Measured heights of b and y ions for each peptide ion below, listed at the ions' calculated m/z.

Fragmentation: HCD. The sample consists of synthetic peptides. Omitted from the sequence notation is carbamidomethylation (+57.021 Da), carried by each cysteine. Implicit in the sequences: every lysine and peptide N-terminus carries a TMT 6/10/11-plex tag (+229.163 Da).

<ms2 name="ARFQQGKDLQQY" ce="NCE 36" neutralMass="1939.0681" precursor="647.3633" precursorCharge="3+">
<moz>182.081 229.158 301.207 310.140 366.721 430.751 457.308 604.377 695.404 732.435 751.946 815.975 860.494 917.515 1080.589</moz>
<i>0.26 0.12 0.05 0.09 0.07 0.07 0.07 0.14 1.00 0.12 0.23 0.49 0.09 0.16 0.09</i>
<label>"y1" "b2²⁺" "b1" "y2" "b4²⁺" "b5²⁺" "b2" "b3" "b8²⁺" "b4" "b9²⁺" "b10²⁺" "b5" "b6" "y7"</label>
</ms2>

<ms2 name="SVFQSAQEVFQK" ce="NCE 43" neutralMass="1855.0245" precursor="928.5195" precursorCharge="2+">
<moz>317.202 376.276 416.271 504.334 563.339 651.403 691.398 750.471 778.430 849.467 879.514 977.525 1007.572 1078.609 1106.568 1165.641 1205.636 1293.700 1352.705</moz>
<i>1.00 0.51 0.69 0.26 0.41 0.31 0.36 0.17 0.25 0.15 0.06 0.14 0.04 0.07 0.18 0.04 0.03 0.01 0.01</i>
<label>"b1" "y1" "b2" "y2" "b3" "y3" "b4" "y4" "b5" "b6" "y5" "b7" "y6" "y7" "b8" "y8" "b9" "y9" "b10"</label>
</ms2>

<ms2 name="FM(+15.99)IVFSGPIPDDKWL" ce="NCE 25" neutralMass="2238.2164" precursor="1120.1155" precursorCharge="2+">
<moz>675.439 736.427 790.466 883.495 961.529 970.527 1002.546 1054.568 1237.685 1269.704 1356.736 1503.804</moz>
<i>1.00 0.67 0.33 0.33 0.33 0.33 1.00 0.67 0.33 0.33 0.33 0.33</i>
<label>"y3" "b4" "y4" "b5" "b13²⁺" "b6" "y6" "b14²⁺" "b9" "y9" "y10" "y11"</label>
</ms2>

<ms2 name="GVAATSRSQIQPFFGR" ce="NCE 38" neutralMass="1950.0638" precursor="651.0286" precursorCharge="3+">
<moz>175.119 232.140 287.192 312.169 379.209 386.260 436.761 457.297 480.277 526.277 528.334 544.307 600.849 623.330 629.382 664.878 713.404 716.414 747.894 751.389 783.413 786.938 832.947 864.473 888.983 992.531 1079.563</moz>
<i>0.56 0.20 0.23 0.06 0.17 0.26 0.19 0.30 0.06 0.10 0.43 0.48 0.33 0.89 0.54 1.00 0.14 0.16 0.06 0.27 0.17 0.27 0.07 0.21 0.27 0.09 0.17</i>
<label>"y1" "y2" "b1" "y5²⁺" "y3" "b2" "b7²⁺" "b3" "b8²⁺" "y4" "b4" "b9²⁺" "b10²⁺" "y5" "b5" "b11²⁺" "b12²⁺" "b6" "y13²⁺" "y6" "y14²⁺" "b13²⁺" "y15²⁺" "y7" "b15²⁺" "y8" "y9"</label>
</ms2>

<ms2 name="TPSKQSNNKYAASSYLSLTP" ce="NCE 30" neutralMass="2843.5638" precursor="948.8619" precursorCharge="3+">
<moz>116.071 217.118 331.218 500.813 601.351 837.001 918.533 954.051 989.570 1033.086 1076.602 1158.134 1214.676 1257.684 1258.192 1314.734 1315.737 1365.257</moz>
<i>0.82 1.00 0.41 0.06 0.06 0.12 0.18 0.24 0.24 0.12 0.18 0.47 0.53 0.06 0.82 0.29 0.12 0.24</i>
<label>"y1" "y2" "b1" "b5²⁺" "b7²⁺" "b9²⁺" "b10²⁺" "b11²⁺" "b12²⁺" "b13²⁺" "b14²⁺" "b15²⁺" "b16²⁺" "y19²⁺" "b17²⁺" "b18²⁺" "b8" "b19²⁺"</label>
</ms2>

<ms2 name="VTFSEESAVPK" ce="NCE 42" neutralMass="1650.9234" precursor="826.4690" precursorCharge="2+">
<moz>329.239 376.276 430.286 473.328 572.397 577.355 643.434 664.387 730.466 793.429 922.472 1009.504 1080.541 1179.609</moz>
<i>0.43 0.20 0.25 1.00 0.05 0.11 0.02 0.09 0.02 0.10 0.12 0.16 0.08 0.03</i>
<label>"b1" "y1" "b2" "y2" "y3" "b3" "y4" "b4" "y5" "b5" "b6" "b7" "b8" "b9"</label>
</ms2>

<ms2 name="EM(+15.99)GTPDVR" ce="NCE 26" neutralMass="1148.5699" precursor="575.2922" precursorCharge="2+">
<moz>175.119 274.187 359.213 664.317 876.397 975.465</moz>
<i>0.03 1.00 0.02 0.03 0.76 0.02</i>
<label>"y1" "y2" "b1" "b4" "b6" "b7"</label>
</ms2>

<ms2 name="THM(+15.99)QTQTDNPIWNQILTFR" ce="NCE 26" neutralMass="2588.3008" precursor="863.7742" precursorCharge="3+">
<moz>175.119 308.160 322.187 372.189 422.713 423.235 468.277 486.742 536.319 537.266 594.779 615.312 644.364 649.403 651.801 700.327 743.371 756.869 777.462 891.505 972.477 1077.584 1188.552 1190.668 1287.721 1302.595 1401.764 1617.838</moz>
<i>0.11 0.06 0.05 0.08 0.06 0.19 0.11 0.19 0.22 0.05 0.30 0.08 0.17 0.13 0.81 0.34 0.13 0.08 0.16 0.59 0.08 1.00 0.09 0.16 0.42 0.21 0.09 0.06</i>
<label>"y1" "b3²⁺" "y2" "b4²⁺" "b5²⁺" "y3" "b2" "b6²⁺" "y4" "b7²⁺" "b8²⁺" "b3" "y10²⁺" "y5" "b9²⁺" "b10²⁺" "b4" "b11²⁺" "y6" "y7" "b6" "y8" "b8" "y9" "y10" "b9" "y11" "y13"</label>
</ms2>

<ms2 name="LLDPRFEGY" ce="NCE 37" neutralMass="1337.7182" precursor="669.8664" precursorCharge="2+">
<moz>182.081 343.254 456.338 571.365 768.367</moz>
<i>0.01 0.09 0.07 0.88 1.00</i>
<label>"y1" "b1" "b2" "b3" "y6"</label>
</ms2>